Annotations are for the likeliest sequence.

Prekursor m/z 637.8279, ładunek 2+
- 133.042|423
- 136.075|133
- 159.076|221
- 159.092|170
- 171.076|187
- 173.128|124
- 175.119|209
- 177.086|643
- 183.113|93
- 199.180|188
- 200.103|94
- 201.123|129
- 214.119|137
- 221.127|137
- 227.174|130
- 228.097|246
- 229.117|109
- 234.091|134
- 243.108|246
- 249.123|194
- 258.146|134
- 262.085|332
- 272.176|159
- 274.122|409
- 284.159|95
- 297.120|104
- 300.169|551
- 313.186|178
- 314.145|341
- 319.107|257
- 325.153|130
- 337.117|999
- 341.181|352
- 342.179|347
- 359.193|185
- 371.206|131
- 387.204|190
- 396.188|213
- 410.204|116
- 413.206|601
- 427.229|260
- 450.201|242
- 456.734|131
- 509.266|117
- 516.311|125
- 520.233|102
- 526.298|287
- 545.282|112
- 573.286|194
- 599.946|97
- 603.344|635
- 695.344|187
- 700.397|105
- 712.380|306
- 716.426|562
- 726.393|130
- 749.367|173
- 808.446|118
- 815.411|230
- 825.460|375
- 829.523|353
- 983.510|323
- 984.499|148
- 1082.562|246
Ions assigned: 337.117 y3, 177.086 y2, 133.042 immonium C(cam), 825.460 b7, 342.179 b3, 314.145 internal-NQA, 712.380 b6, 526.298 b5, 427.229 internal-NQAI, 319.107 y3-H2O, 450.201 y4, 159.076 y2-H2O, 396.188 b4-NH3, 573.286 internal-WLLC[+57.0215], 387.204 internal-LLC[+57.0215], 695.344 b6-NH3, 313.186 internal-QAI, 749.367 y6, 159.092 immonium W, 214.119 b2, 371.206 internal-AIW, 325.153 b3-NH3, 808.446 b7-NH3, 509.266 b5-NH3, 545.282 y5-H2O
Interpretation: VNQAIWLLC[+57.0215]TG
Assignment confidence: very strong, 99%
Chemical formula: C57H91N15O16S | Calculated monoisotopic mass: 1273.6489 Da | Error: -6.0 ppm | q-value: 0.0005 | From protein: Small ribosomal subunit protein uS7 (Rps5, A0A061HTF9) | Taxon: Cricetulus griseus | Observed mass: 1273.641 Da | Specificity: one end was not made by the enzyme

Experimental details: The biological material was derived from Cricetulus griseus. Sample conditions: strain: CHO-K1 (monoclonal antibody producing); material: cells; medium: SFM-II; treatment: temperature shift to 31 °C. Proteins were subjected to digestion with trypsin. Precursors were fragmented using HCD; instrument: Orbitrap Eclipse.